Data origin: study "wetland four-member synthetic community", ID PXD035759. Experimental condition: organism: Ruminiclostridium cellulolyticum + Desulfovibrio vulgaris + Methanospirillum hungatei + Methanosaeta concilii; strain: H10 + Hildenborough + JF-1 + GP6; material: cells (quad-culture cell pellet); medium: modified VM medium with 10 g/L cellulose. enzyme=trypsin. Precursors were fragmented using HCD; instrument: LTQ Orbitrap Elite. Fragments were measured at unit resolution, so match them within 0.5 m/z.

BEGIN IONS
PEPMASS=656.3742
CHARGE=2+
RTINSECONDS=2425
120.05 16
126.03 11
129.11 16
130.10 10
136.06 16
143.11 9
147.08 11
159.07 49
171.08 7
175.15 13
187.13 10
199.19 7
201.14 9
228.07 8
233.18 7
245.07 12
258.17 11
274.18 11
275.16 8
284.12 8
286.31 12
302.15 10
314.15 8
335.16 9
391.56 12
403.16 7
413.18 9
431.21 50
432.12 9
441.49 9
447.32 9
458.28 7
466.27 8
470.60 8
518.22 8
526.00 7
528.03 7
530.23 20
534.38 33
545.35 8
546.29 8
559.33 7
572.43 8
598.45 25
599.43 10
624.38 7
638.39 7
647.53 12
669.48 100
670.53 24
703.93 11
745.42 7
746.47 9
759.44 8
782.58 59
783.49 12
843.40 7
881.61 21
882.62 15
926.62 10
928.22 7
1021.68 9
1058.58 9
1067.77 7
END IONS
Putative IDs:
  DEWVLPKGVIR | 0.99
Mods: none; Molecular formula: C61H98N16O16; Calculated mass: 1310.7347 Da; Intensity explained: 54%; Bond coverage: 6 of 10; Protein match: NUDIX hydrolase (Ccel_0179, B8I4L3); Residues the ladder does not order: D1-E2, K7-I10
Labelled peaks: y1 at 175.15 | y5 at 572.43 | y6 at 669.48 | y6++ at 335.16 | y7 at 782.58 | y8 at 881.61 | y8++ at 441.49 | y9 at 1067.77 | y9++ at 534.38 | b2 at 245.07 | b3 at 431.21 | b4 at 530.23 | b2-NH3 at 228.07 | b3-H2O at 413.18 | a3 at 403.16 | parent-H2O++ at 647.53 | imm(W) at 159.07 | b3 iso1 at 432.12 | y6 iso1 at 670.53 | y7 iso1 at 783.49 | y8 iso1 at 882.62